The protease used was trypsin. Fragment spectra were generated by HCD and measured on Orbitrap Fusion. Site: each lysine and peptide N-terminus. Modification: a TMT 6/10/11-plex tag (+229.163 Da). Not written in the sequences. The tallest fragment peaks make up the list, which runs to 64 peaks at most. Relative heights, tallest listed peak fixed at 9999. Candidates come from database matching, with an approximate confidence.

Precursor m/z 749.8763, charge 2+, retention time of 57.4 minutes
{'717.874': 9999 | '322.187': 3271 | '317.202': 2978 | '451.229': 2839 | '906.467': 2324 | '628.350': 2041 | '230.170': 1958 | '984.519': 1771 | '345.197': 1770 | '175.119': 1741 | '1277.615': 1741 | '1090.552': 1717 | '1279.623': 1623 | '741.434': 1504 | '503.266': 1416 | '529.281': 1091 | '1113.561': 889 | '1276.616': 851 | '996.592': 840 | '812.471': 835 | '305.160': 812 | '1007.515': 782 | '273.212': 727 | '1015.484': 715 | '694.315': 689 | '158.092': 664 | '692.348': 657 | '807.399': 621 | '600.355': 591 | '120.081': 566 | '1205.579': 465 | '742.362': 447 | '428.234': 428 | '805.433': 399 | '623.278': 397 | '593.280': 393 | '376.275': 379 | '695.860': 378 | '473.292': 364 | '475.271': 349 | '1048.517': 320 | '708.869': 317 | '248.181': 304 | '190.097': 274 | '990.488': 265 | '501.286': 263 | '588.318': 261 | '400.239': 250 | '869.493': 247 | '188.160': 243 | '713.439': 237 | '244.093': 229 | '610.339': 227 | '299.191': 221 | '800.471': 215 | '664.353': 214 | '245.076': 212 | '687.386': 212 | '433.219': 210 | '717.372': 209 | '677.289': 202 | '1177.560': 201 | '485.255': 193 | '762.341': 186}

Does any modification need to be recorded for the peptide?
Reportable modification: yes; oxidation on M2.

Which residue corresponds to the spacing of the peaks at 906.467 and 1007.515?
Difference 101.048, in line with threonine (T) (residue mass 101.048).

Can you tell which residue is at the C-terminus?
R, arginine.

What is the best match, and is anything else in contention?
DM(ox)TVIAGDEFR
Reliability: confident

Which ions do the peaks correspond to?
| m/z | ion |
|---|---|
| 175.119 | y_1 |
| 322.187 | y_2 |
| 451.229 | y_3 |
| 623.278 | y_5 |
| 694.315 | y_6 |
| 807.399 | y_7 |
| 906.467 | y_8 |
| 1007.515 | y_9 |
| 345.197 | b_1 |
| 593.280 | b_3 |
| 692.348 | b_4 |
| 805.433 | b_5 |
| 1048.517 | b_8 |
| 1177.560 | b_9 |
| 158.092 | y_1-17 |
| 305.160 | y_2-17 |
| 433.219 | y_3-18 |
| 677.289 | y_6-17 |
| 990.488 | y_9-17 |
| 1090.552 | y_10-64 |
| 428.234 | b_2-64 |
| 529.281 | b_3-64 |
| 628.350 | b_4-64 |
| 741.434 | b_5-64 |
| 812.471 | b_6-64 |
| 869.493 | b_7-64 |
| 984.519 | b_8-64 |
| 1113.561 | b_9-64 |
| 317.202 | a_1 |
| 664.353 | a_4 |
| 717.874 | p-64^2 |
| 244.093 | internal AGD |
| 120.081 | imm. F |
| 230.170 | cleaved tag |

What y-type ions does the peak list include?
y1, y2, y3, y5, y6, y7, y8 and y9.

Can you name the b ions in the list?
b1, b3, b4, b5, b8 and b9.

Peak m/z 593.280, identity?
That peak, m/z 593.280, is b_3: the first 3 residues (DMT), charge 1+.

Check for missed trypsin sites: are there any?
Missed cleavages: none.